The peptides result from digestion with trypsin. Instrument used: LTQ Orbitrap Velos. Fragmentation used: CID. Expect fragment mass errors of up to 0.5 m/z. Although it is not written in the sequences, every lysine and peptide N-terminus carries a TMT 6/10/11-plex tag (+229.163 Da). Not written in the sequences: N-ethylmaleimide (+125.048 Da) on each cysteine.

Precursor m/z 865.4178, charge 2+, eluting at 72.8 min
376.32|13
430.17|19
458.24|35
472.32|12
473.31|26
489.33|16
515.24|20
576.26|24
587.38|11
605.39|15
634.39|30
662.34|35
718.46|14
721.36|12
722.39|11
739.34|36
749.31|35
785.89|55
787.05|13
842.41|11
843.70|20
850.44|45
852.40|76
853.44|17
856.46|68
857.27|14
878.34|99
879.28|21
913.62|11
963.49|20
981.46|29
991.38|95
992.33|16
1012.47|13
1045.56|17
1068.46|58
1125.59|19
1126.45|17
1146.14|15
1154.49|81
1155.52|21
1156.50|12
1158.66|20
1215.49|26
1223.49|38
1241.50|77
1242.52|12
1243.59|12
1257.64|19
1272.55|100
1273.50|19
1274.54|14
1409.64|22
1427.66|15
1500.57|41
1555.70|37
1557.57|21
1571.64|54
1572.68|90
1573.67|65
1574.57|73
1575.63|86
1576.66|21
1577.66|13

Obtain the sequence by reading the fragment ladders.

The precursor m/z of 865.4178 at charge 2+ translates to a neutral mass of 1728.821 Da.

Reading from the C-terminal end, the y series starts at water plus a proton (19.018):
y? 489.33: +470.31 = tentatively K(+229.16) + L/I, order unknown
y? 576.26: +86.93 = S
y? 739.34: +163.08 = Y
y? 852.40: +113.06 = L/I
y? 981.46: +129.06 = E
y? 1068.46: +87.00 = S
y? 1215.49: +147.03 = F
y? 1272.55: +57.06 = G
MH+ minus the last y ion: 457.28 = C(+125.05) with the terminal +229.16

b ladder (N-terminus first), start = proton (1.007):
b1 458.24: +457.23 = C(+125.05) with the terminal +229.16
b2 515.24: +57.00 = G
b3 662.34: +147.10 = F
b4 749.31: +86.97 = S
b5 878.34: +129.03 = E
b6 991.38: +113.04 = L/I
b7 1154.49: +163.11 = Y
b8 1241.50: +87.01 = S
b9 1427.66: +186.16 = W
b10 1555.70: +128.04 = Q
From: last b ion; to: whole peptide (MH+ - H2O); difference: 156.12 = R

matched_peptide = CGFSELYSWQR; calculated_mass = 1728.813 Da. Telling L from I takes more than these masses.

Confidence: 99%
Annotated peaks:
* 489.33 = y3 +WQR
* 576.26 = y4 +S
* 739.34 = y5 +Y
* 852.40 = y6 +L
* 981.46 = y7 +E
* 1068.46 = y8 +S
* 1215.49 = y9 +F
* 1272.55 = y10 +G
* 458.24 = b1 +C
* 515.24 = b2 +G
* 662.34 = b3 +F
* 749.31 = b4 +S
* 878.34 = b5 +E
* 991.38 = b6 +L
* 1154.49 = b7 +Y
* 1241.50 = b8 +S
* 1427.66 = b9 +W
* 1555.70 = b10 +Q
* 1223.49 = b8-H2O
* 1409.64 = b9-H2O
* 430.17 = a1
* 634.39 = a3
* 721.36 = a4
* 963.49 = a6 or y7-H2O
* 856.46 = p-H2O^2
* 853.44 = y6 13C
* 879.28 = b5 13C
* 992.33 = b6 13C
* 1155.52 = b7 13C
* 1242.52 = b8 13C
* 1273.50 = y10 13C